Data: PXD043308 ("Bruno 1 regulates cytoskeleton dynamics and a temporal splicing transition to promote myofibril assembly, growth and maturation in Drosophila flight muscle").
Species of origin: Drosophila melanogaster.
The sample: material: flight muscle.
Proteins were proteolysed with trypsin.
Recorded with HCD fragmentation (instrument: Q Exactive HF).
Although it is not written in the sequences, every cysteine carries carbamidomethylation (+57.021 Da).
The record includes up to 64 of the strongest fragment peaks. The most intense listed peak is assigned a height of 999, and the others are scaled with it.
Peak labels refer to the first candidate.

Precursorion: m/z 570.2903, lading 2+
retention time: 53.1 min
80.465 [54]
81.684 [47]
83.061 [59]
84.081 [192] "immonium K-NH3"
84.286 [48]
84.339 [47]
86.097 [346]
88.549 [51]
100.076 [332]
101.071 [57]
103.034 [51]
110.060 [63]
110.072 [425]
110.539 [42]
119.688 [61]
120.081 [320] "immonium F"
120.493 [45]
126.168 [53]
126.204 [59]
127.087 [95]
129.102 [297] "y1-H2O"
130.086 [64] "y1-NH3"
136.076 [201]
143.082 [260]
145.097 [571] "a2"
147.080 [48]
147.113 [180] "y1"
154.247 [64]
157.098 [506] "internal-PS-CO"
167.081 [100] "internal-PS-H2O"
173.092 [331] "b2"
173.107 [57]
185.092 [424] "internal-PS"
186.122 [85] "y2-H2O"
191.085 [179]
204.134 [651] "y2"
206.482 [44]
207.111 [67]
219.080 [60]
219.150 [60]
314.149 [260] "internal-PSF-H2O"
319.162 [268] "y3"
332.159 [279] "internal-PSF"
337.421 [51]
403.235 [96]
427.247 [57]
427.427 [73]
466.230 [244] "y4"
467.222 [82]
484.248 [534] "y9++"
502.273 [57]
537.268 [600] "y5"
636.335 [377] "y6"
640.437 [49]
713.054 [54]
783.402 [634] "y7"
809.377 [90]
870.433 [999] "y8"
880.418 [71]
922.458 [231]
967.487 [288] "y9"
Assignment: ATPSFVAFDGK
Posterior probability: 0.99
Other contenders: none found
Mods: none
Precursor mass error: +0.2 ppm
Explained intensity: 68%
Cleavages seen: 9 of 10
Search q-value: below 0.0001
Protein match: Hsc70Cb, isoform G (Hsp110, M9MSL3)
Species: Drosophila melanogaster